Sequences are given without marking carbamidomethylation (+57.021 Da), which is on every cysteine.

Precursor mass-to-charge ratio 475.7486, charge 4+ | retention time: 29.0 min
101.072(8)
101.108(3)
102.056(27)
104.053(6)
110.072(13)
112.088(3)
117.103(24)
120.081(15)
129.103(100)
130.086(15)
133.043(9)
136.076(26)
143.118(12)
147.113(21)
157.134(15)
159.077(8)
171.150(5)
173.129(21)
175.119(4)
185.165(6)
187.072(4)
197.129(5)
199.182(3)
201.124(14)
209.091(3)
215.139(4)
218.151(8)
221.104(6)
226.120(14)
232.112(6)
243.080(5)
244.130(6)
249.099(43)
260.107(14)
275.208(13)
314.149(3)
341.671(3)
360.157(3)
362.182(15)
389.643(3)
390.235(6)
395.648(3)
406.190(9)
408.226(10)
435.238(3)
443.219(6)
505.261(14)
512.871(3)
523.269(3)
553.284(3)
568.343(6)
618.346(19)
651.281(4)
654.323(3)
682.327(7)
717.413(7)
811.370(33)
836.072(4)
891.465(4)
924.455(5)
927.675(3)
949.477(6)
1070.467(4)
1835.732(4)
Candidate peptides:
1. VCPNRANEELVLDDKK (prob. 99%)
Modified residues: only the fixed ones | Chemical formula: C79H134N24O28S | Precursor mass error: +7.0 ppm | Cleavages seen: 8 of 15 | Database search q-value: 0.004 | Precursor neutral mass: 1898.965 Da
Explained peaks: 147.11: y1, 275.21: y2, 390.24: y3, 505.26: y4, 618.35: y5, 717.41: y6, 260.11: b2, 1070.47: b9, 129.10: y1-H2O, 130.09: y1-NH3, 244.13: y4-H2O^2+, 232.11: a2, 101.11: immonium K, 102.06: immonium E, 112.09: immonium R-NH3, 133.04: immonium C(cam)

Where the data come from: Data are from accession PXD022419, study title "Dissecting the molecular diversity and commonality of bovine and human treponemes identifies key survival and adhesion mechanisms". The sample: material: cell pellet. The proteins underwent trypsin digestion. The data come from Q Exactive.